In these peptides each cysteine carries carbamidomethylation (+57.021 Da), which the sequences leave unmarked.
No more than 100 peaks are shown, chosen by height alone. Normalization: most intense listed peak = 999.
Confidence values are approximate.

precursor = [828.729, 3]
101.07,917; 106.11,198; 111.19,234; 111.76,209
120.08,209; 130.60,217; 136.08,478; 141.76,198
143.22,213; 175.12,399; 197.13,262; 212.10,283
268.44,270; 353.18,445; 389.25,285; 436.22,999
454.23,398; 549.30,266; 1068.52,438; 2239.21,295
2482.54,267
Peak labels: {"436.22": "b4-H2O", "101.07": "Imm-Q", "136.08": "Imm-Y", "353.18": "b3", "1068.52": "y9", "175.12": "y1", "454.23": "b4", "389.25": "y3", "549.30": "b5-H2O", "197.13": "a2"}
Ranking:
* [Gln->pyro-Glu]-QIQTLYTNDLDQGPYM[Oxidation]SQTLR, 0.90
Modifications: cyclisation to pyroglutamate on the N-terminus and oxidation on M16
Calculated mass: 2483.1639 Da
Cleavages seen: 5 of 20
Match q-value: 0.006
Protein: DNA-directed RNA polymerase subunit beta (rpoB, Q0K606)
Protein positions: 336-356
Neutral mass: 2483.165 Da
Residues whose order the peaks leave open: Q1-Q3, L5-Q12, G13-Q18, T19-L20

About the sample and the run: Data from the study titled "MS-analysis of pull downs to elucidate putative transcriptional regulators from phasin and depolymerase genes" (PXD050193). The biological material was derived from Cupriavidus necator H16. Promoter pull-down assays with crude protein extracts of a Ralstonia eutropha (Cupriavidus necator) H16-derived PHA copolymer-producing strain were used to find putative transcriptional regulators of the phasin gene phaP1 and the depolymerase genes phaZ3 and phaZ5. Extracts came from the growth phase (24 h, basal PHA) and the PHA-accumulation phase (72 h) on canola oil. The sample: strain: Re2058/pCB113 (derived from H16); material: promoter pull-down eluate from crude protein extract; medium: mineral salts medium with canola oil and urea; treatment: promoter DNA pull-down. Cleavage enzyme: trypsin. The instrument was Q Exactive HF. These are deconvoluted peaks, so an ion of higher charge, the precursor included, can appear at its 1+ m/z.